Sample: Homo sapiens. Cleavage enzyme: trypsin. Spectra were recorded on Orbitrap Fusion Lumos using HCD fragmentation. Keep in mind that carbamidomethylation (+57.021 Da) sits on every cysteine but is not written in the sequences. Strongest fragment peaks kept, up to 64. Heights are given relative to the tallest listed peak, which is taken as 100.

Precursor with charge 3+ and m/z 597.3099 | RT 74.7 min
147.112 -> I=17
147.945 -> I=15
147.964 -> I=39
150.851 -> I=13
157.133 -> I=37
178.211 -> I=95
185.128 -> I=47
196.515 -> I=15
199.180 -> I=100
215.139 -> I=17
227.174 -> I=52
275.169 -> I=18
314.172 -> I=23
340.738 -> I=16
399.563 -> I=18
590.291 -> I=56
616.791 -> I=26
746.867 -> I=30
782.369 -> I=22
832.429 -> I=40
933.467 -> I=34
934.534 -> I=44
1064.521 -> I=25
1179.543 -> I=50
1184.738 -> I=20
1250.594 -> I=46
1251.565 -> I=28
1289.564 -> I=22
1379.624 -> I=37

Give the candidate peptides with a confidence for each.
ILALEADMTK[+114.0429]WEQK (99%)

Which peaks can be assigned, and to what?
147.112 (y1); 275.169 (y2); 590.291 (y4); 832.429 (y5); 933.467 (y6); 1064.521 (y7); 1179.543 (y8); 1250.594 (y9); 1379.624 (y10); 746.867 (y11++); 782.369 (y12++); 227.174 (b2); 616.791 (y9-H2O++); 199.180 (a2); 157.133 (int. LA-CO); 185.128 (int. LA); 314.172 (int. ALE)

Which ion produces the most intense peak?
Assignment for m/z 199.180: a2, i.e. the first 2 residues (IL), charge 1+, minus CO.